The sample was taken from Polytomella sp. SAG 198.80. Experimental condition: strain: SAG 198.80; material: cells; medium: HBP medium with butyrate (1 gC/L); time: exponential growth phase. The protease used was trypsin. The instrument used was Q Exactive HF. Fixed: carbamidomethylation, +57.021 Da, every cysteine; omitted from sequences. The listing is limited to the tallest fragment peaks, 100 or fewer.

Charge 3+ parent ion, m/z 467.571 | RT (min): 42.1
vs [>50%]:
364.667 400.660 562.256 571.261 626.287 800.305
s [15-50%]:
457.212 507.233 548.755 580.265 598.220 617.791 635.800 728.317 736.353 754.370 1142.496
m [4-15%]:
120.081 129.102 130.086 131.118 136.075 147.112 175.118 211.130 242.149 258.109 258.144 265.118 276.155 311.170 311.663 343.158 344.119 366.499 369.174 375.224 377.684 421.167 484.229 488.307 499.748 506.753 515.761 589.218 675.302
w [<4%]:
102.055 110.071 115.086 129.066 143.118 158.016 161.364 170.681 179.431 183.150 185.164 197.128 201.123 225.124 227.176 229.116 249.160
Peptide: LQEYIDILVEK with a calcium ion in place of two protons (+37.947 Da); the site is not settled [probable]
Precursor neutral mass: 1399.691 Da
Ions assigned: 147.112 (y1), 276.155 (y2), 375.224 (y3), 488.307 (y4), 754.370 (y6), 377.684 (y6++), 515.761 (y8++), 242.149 (b2), 800.305 (b6), 129.102 (y1-H2O), 130.086 (y1-NH3), 258.144 (y2-H2O), 736.353 (y6-H2O), 369.174 (y6-NH3++), 506.753 (y8-H2O++), 635.800 (y10-NH3++), 225.124 (b2-NH3), 421.167 (QEY internal), 102.055 (Imm-E), 136.075 (Imm-Y)